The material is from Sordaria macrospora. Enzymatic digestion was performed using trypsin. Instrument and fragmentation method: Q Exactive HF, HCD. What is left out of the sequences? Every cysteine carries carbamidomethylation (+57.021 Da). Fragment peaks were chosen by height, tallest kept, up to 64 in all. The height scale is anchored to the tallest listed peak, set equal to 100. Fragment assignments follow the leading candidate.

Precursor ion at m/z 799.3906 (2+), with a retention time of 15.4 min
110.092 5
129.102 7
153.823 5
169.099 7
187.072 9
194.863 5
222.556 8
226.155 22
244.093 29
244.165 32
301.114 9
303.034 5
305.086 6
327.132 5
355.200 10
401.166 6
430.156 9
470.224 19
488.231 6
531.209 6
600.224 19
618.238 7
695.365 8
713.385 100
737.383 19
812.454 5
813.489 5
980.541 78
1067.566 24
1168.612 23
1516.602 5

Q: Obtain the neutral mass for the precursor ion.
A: 1596.767 Da. Working: subtract the proton mass 1.00728 from the m/z, then multiply by 2.

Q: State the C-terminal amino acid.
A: Lysine [K].

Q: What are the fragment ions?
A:
244.165,y2
488.231,y4
713.385,y6
812.454,y7
980.541,y9
1067.566,y10
1168.612,y11
187.072,b2
244.093,b3
301.114,b4
430.156,b5
531.209,b6
618.238,b7
129.102,y1-18
226.155,y2-18
355.200,y3-18
470.224,y4-18
695.365,y6-18
600.224,b7-18

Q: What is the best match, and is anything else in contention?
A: DAGGETSPAVPKDEPK, probability 99%

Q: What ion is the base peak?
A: The signal at m/z 713.385 is annotated y6: the last 6 residues (PKDEPK), charge 1+.

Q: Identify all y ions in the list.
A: y2, y4, y6, y7, y9, y10 and y11.

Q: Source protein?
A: Acetyltransferase component of pyruvate dehydrogenase complex (SMACR_09047, A0A8S8ZK53), residues 126 to 141.